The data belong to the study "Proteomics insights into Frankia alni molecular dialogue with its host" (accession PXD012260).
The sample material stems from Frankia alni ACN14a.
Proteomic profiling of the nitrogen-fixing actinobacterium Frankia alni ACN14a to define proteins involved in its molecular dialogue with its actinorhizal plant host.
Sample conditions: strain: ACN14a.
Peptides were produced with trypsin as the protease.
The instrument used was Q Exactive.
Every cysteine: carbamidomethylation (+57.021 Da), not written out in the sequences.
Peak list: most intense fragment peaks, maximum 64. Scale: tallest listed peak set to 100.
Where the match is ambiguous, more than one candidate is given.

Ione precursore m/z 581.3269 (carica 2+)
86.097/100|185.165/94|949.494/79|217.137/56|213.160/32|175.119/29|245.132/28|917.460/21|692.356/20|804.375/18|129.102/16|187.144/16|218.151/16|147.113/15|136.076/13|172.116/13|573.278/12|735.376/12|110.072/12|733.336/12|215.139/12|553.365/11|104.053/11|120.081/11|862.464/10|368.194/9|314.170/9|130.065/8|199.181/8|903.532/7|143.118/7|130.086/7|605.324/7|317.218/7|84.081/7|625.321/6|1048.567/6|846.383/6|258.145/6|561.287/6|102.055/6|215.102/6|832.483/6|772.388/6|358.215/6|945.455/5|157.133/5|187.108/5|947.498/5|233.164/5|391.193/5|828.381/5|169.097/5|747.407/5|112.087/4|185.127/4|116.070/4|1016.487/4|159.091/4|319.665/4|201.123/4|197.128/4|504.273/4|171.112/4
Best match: IVSGLSTLSER
Estimated confidence: 99%
Chemical formula: C49H88N14O18 | Calculated monoisotopic mass: 1160.6401 Da | Explained intensity: 52% | Cleavages seen: 8 of 10 | From protein: SCP2 domain-containing protein (FRAAL5608, Q0RE70) | Protein positions: 15-25 | Species: Frankia alni
Ion assignments: Imm-L/I = 86.10, a2 = 185.17, y9 = 949.49, b2 = 213.16, y1 = 175.12, y6 = 692.36, internal TL-CO = 187.14, internal TL = 215.14, y8 = 862.46, internal GL-CO = 143.12, y5 = 605.32, y10 = 1048.57, internal SGL = 258.15, Imm-E = 102.06, internal VS = 187.11, y3 = 391.19, internal VS-H2O = 169.10, Imm-R-NH3 = 112.09, internal LS = 201.12, internal TL-H2O = 197.13, y4 = 504.27, internal GL = 171.11